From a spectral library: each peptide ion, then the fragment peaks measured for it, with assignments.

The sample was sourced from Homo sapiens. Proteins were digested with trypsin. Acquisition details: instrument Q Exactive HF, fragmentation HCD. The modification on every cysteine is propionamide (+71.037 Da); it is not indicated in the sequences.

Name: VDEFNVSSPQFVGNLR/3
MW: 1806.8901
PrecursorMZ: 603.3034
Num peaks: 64
129.103 999
130.065 147
130.087 193
136.076 434
143.118 178
147.113 340
157.097 148
157.134 160
159.091 368
169.097 120
170.060 160
172.072 418
173.129 216
175.119 850 y1
183.149 279
185.165 177
187.107 343 a2
200.140 291
201.124 274
211.144 243
215.102 174 b2
215.138 138
216.098 185
226.119 295
228.135 136
229.117 159
233.165 165
243.109 496
245.076 139
272.175 194
311.172 170
329.194 537
361.185 253 int FNV
362.206 157
430.243 314
457.250 134 y8-17(2+)
459.269 497 y4
465.762 203 y8(2+)
488.285 125
490.228 404 int EFNV
501.279 463
532.312 238
558.339 380 y5
605.253 948 b5
614.364 239
652.362 387
702.418 434
705.408 640 y6
717.385 139
718.336 583
753.408 124
769.361 140
779.427 138
816.441 174 y7-17
817.411 255
833.468 205 y7
849.487 484
864.450 140
878.505 127
882.441 162
930.517 265 y8
979.472 264
991.539 163
995.526 138
Certainty: 0.99

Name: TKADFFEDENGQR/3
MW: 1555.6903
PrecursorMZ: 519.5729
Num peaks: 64
110.072 206
120.081 580 immonium F
129.102 999
130.087 88
136.076 177
143.118 172
147.113 192
155.082 41
161.093 62
171.112 72
175.119 273 y1
189.087 48
201.124 53
215.139 169
217.083 42
232.142 46
234.146 43
241.083 43
243.134 77
244.167 58
256.202 130
258.110 42
276.172 75
281.054 47
290.147 105
299.062 122
333.195 47
334.143 50 int ADF
347.232 58
360.201 98 y3
378.685 81
445.258 83
457.218 43 y4-17
474.243 189 y4
490.230 48
497.286 128
501.274 47
517.338 51
563.278 98 b5
573.374 59
586.269 47 y5-17
603.282 96 y5
619.304 90
646.375 50
647.386 59
686.463 62
687.346 158
692.356 58
701.293 51 y6-17
703.395 65
704.397 110
710.352 70 b6
718.313 211 y6
730.421 72
756.365 233
760.412 232
761.414 631
765.390 52
793.410 44
794.417 143
829.341 55 y7-18
847.350 84 y7
849.520 98
923.456 80
Certainty: 0.99